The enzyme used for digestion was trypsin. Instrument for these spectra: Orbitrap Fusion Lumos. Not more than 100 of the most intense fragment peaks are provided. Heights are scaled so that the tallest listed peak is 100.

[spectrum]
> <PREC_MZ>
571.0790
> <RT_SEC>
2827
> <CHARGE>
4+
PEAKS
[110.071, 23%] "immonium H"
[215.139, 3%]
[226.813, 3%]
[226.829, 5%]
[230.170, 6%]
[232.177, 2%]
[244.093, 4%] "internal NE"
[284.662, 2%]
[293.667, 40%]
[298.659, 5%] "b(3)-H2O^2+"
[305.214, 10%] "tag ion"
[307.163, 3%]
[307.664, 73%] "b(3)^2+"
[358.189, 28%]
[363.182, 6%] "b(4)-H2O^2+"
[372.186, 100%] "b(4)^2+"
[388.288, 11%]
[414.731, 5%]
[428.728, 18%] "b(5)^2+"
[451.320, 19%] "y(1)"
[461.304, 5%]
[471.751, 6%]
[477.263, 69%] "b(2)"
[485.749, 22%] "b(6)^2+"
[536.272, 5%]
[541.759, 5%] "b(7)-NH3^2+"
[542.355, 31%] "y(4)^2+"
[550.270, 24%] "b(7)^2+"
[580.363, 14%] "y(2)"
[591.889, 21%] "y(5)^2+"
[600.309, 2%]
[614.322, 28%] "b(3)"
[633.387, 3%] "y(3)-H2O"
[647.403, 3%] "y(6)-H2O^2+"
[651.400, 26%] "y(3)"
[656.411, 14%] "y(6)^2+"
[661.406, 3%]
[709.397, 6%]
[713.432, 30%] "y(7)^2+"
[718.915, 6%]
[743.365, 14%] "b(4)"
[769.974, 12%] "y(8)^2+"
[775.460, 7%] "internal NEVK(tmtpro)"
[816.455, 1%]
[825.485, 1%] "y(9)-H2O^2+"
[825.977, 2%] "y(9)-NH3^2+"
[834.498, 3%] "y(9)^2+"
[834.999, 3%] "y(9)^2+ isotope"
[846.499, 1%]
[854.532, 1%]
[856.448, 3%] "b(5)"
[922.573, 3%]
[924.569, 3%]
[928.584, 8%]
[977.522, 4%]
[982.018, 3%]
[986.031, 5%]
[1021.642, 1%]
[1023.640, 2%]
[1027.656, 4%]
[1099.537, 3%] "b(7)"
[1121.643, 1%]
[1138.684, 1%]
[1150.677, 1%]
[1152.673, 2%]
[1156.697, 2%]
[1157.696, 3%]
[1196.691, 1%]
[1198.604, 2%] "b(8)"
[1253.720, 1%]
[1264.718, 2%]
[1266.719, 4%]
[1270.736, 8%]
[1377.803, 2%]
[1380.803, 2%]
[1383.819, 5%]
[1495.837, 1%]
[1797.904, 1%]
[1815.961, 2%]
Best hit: (tmtpro)-GDHELNEVK(tmtpro)AEK(tmtpro), 99%
Modified residues: a TMTpro tag on the N-terminus, a TMTpro tag on K9 and a TMTpro tag on K12
Chemical formula: C81[13C]21H168N20[15N]6O31
Monoisotopic mass: 2280.2895 Da
Share of listed intensity explained: 73%
Cleavages seen: 10 of 11
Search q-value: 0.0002
Neutral mass: 2280.287 Da